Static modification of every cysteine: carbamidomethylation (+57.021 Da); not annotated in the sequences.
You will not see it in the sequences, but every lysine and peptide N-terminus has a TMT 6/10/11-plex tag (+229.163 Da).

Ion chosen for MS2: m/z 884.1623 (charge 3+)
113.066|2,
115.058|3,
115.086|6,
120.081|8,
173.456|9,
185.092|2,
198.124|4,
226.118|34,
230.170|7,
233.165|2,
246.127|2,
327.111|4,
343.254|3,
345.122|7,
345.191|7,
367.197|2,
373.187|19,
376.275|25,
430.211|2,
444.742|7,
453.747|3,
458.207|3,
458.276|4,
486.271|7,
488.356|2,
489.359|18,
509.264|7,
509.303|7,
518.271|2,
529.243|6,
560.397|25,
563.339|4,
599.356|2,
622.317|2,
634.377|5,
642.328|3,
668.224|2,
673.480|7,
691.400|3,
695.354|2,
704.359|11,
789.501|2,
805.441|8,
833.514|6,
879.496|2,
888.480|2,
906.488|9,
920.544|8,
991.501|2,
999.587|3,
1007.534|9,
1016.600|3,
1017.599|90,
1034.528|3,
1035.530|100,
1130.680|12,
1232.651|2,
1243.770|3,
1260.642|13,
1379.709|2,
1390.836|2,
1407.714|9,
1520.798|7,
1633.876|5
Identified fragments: {"y1 +K": 376.275, "y2 +I": 489.359, "y3 +A": 560.397, "y4 +I": 673.480, "y5 +C": 833.514, "y6 +S": 920.544, "y7 +P": 1017.599, "y7^2+": 509.303, "y8 +I": 1130.680, "y9 +I": 1243.770, "y10 +F": 1390.836, "b1 +L": 343.254, "b3 +GY": 563.339, "b4 +A": 634.377, "b5 +G": 691.400, "b6 +N": 805.441, "b7 +T": 906.488, "b8 +E": 1035.530, "b10 +PQ": 1260.642, "b11 +F": 1407.714, "b12 +I": 1520.798, "b13 +I": 1633.876, "y7-18": 999.587, "b7-18": 888.480, "a8": 1007.534, "a10": 1232.651, "a11": 1379.709, "int. PS": 185.092, "int. PQ-28": 198.124, "int. PQ": 226.118, "int. PSC-18": 327.111, "int. PSC": 345.122, "int. PQF": 373.187, "int. IPSC": 458.207, "int. PQFI": 486.271, "int. PSCIA": 529.243, "int. PQFII": 599.356, "int. PSCIAI": 642.328, "immonium F": 120.081, "whole tag": 230.170}
Peptide matches:
#1 LGYAGNTEPQFIIPSCIAIK (prob. 99%)
Modified residues: only the fixed ones
Molecular formula: C116[13C]8H198N26[15N]2O33S
Error: +1.7 ppm
Bond coverage: 17 of 19
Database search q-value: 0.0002

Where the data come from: In terms of species, the sample is from Homo sapiens. Recorded for this sample: material: sperm from semen; clinical group: normal. For digestion, trypsin was used. Spectra were acquired by HCD fragmentation; the instrument was Orbitrap Fusion.